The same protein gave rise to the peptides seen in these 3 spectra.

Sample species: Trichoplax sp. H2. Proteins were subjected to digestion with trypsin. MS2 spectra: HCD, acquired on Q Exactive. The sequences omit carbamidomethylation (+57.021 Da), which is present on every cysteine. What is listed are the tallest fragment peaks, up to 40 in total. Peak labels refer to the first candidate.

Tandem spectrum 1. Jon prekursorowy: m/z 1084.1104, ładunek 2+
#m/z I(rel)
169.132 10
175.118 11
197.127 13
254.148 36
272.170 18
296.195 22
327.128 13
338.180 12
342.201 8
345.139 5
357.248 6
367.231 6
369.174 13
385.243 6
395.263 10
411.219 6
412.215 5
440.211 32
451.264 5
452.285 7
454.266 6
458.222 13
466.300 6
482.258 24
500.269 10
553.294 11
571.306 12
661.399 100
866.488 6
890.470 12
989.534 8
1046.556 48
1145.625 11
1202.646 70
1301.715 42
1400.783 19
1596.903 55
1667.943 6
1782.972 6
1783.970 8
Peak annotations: 175.118 -> y1 | 338.180 -> y2 | 451.264 -> y3 | 661.399 -> y5 | 890.470 -> y7 | 989.534 -> y8 | 1046.556 -> y9 | 1145.625 -> y10 | 1202.646 -> y11 | 1301.715 -> y12 | 1400.783 -> y13 | 1596.903 -> y15 | 1667.943 -> y16 | 1782.972 -> y17 | 385.243 -> b4 | 500.269 -> b5 | 571.306 -> b6 | 866.488 -> b9 | 254.148 -> b3-H2O | 367.231 -> b4-H2O | 482.258 -> b5-H2O | 553.294 -> b6-H2O | 357.248 -> a4 | 169.132 -> PV-CO internal | 197.127 -> PV internal | 296.195 -> PVV internal | 327.128 -> NDP internal | 342.201 -> LID internal | 395.263 -> PVVV internal | 440.211 -> NDPL internal | 452.285 -> PVVVG internal | 1783.970 -> y17 M+1
Match: ASLIDAPVVVGVGVNDPLLYR, 99%

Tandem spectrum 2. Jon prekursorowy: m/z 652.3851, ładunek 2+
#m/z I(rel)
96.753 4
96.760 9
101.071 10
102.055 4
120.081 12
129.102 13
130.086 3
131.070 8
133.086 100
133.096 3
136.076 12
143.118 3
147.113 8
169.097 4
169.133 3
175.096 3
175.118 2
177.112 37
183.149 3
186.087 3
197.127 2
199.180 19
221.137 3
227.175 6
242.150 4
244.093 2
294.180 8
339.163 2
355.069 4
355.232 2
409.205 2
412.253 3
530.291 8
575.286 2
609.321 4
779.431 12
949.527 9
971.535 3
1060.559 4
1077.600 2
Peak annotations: 147.113 -> y1 | 294.180 -> y2 | 409.205 -> y3 | 609.321 -> y5 | 779.431 -> y7 | 949.527 -> y9 | 1077.600 -> y10 | 227.175 -> b2 | 355.232 -> b3 | 412.253 -> b4 | 129.102 -> y1-H2O | 130.086 -> y1-NH3 | 1060.559 -> y10-NH3 | 530.291 -> y10-H2O++ | 199.180 -> a2 | 101.071 -> imm Q | 120.081 -> imm F
Match: ILQGIGLSLDFK, 99%

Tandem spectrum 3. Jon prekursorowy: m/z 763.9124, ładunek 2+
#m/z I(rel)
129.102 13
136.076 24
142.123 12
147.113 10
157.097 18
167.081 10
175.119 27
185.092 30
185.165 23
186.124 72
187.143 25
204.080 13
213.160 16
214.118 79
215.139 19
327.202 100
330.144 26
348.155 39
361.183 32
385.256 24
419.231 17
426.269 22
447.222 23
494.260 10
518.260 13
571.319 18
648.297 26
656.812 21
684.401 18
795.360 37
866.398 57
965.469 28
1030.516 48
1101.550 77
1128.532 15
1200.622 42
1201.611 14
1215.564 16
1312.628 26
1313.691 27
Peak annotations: 175.119 -> y1 | 385.256 -> y3 | 571.319 -> y5 | 684.401 -> y6 | 1030.516 -> y10 | 1101.550 -> y11 | 1200.622 -> y12 | 214.118 -> b2 | 327.202 -> b3 | 426.269 -> b4 | 186.124 -> a2 | 185.165 -> VL-CO internal | 213.160 -> VL internal
Match: NVLVAGSSDIGEPIR, 99%
Probable co-eluting peptide: ITPSYVAFTADGER [z=2] - 215.139 -> b2 | 361.183 -> y3 | 648.297 -> y6 | 795.360 -> y7 | 866.398 -> y8 | 965.469 -> y9 | 1128.532 -> y10 | 1215.564 -> y11

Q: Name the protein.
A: Dolichyl-diphosphooligosaccharide--protein glycosyltransferase 48 kDa subunit (TRIADDRAFT_37905, B3S0A3, Trichoplax adhaerens).

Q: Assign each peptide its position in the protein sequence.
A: ILQGIGLSLDFK (50-61), NVLVAGSSDIGEPIR (109-123), ASLIDAPVVVGVGVNDPLLYR (163-183).

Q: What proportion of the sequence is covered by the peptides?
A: The peptides include 48 of the 445 residues of the protein (11%).